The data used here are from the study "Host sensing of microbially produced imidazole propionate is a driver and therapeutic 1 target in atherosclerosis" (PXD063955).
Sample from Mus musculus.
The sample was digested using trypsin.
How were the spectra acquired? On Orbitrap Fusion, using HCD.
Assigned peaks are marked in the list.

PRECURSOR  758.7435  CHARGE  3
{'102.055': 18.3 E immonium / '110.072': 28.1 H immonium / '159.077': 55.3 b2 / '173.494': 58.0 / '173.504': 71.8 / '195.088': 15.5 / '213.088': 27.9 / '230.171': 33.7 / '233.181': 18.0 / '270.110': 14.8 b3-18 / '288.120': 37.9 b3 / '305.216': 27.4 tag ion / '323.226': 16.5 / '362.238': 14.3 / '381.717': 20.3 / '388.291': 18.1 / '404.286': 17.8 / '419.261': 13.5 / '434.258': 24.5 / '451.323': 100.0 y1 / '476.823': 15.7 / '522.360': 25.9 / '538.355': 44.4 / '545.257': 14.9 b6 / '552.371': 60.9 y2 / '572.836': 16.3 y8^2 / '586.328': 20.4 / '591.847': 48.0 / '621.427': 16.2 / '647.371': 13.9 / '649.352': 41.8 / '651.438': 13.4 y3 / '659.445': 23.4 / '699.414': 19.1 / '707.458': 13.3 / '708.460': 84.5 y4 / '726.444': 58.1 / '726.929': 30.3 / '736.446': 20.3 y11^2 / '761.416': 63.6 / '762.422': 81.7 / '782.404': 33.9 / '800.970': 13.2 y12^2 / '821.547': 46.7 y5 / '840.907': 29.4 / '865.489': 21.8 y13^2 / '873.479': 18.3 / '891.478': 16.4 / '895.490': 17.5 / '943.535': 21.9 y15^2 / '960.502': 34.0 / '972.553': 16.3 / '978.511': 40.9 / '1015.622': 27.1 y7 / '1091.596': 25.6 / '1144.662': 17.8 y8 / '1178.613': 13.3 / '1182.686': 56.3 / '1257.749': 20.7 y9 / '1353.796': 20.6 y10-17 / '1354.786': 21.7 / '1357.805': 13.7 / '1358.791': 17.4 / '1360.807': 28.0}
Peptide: TGETGVEETILEGHLGVTK[+304.2071] (99%)
Modifications: a TMTpro tag on K19
Molecular formula: C92[13C]7H165N23[15N]2O35
Cleavages seen: 14 of 18
Protein: Ubiquitin carboxyl-terminal hydrolase 9X (Usp9x, P70398)
Measured neutral mass: 2273.209 Da